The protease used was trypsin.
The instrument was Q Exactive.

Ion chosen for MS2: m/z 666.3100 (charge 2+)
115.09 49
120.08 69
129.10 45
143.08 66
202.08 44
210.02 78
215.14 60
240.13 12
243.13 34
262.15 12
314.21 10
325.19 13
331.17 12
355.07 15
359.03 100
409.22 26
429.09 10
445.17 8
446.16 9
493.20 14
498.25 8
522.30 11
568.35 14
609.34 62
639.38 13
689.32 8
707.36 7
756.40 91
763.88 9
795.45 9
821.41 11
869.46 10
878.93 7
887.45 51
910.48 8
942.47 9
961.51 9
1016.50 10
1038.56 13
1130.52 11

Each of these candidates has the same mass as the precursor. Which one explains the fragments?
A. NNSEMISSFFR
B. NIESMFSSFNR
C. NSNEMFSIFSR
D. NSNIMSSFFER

Result: C, NSNEMFSIFSR. Matching the b and y ions to the spectrum gives 4 for A, 0 for B, 10 for C and 3 for D.

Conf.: high
What each peak is: 262.15 [y2]; 409.22 [y3]; 522.30 [y4]; 609.34 [y5]; 756.40 [y6]; 887.45 [y7]; 1016.50 [y8]; 1130.52 [y9]; 202.08 [b2]; 445.17 [b4]; 120.08 [immonium F]